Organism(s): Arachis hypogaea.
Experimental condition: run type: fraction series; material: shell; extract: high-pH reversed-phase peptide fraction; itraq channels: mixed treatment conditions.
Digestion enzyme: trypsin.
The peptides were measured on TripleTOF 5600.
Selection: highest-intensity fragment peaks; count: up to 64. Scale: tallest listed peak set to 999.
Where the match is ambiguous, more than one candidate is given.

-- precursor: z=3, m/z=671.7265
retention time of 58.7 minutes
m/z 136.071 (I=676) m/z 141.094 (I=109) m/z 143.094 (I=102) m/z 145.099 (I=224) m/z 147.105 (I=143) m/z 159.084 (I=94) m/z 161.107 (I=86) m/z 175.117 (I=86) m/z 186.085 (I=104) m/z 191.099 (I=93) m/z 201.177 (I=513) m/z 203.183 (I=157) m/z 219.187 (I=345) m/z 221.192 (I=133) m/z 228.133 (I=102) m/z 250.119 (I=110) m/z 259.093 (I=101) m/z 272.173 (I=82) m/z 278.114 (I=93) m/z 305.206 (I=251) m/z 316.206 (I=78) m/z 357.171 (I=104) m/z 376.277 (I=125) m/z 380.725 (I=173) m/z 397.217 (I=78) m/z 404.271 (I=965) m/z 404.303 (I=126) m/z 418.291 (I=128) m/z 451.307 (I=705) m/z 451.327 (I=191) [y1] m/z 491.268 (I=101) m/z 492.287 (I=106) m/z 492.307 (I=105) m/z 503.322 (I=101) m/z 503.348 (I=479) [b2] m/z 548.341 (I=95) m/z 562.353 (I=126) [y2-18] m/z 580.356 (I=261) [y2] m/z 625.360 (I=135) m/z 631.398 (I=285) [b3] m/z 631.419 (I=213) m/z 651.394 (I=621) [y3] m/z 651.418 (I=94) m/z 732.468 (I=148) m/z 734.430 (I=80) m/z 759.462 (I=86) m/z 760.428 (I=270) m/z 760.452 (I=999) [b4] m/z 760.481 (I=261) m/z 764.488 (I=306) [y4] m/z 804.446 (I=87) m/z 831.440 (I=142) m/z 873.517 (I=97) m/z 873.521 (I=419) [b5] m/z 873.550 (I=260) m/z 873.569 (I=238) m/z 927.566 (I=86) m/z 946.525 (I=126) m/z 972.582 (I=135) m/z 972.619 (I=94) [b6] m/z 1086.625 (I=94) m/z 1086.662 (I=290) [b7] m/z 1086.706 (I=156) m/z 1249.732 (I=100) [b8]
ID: [iTRAQ8plex]-VVQELVNYLAEK[iTRAQ8plex]
Confidence in the match: 0.99
Mods: an iTRAQ 8-plex tag on the N-terminus and an iTRAQ 8-plex tag on K12
Calculated monoisotopic mass: 2012.1768 Da
Intensity explained: 31%
Bonds covered: 10 of 11
Neutral mass: 2012.158 Da